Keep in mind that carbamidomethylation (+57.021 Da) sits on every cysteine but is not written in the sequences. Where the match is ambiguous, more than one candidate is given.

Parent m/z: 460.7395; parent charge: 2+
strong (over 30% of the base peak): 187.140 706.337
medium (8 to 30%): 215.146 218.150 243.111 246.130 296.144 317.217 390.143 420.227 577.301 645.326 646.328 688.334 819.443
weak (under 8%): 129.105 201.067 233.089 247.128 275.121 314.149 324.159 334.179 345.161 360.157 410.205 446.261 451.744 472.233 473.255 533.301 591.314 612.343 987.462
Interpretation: TLEMEVAK
Assignment confidence: confident
Not ruled out: none in contention
Mods: none
Molecular formula: C39H69N9O14S
Calculated mass: 919.4685 Da
Error: -4.4 ppm
Share of listed intensity explained: 38%
Cleavages seen: 5 of 7
Measured neutral mass: 919.464 Da
Interpreted peaks: y2 = 218.150, y3 = 317.217, y6-NH3++ = 345.161, internal MEV = 360.157, y4 = 446.261, y5 = 577.301, y6-H2O = 688.334, y6 = 706.337

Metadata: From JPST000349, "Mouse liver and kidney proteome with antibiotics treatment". Sample species: Mus musculus. The protease used was trypsin. Acquisition instrument: TripleTOF 5600.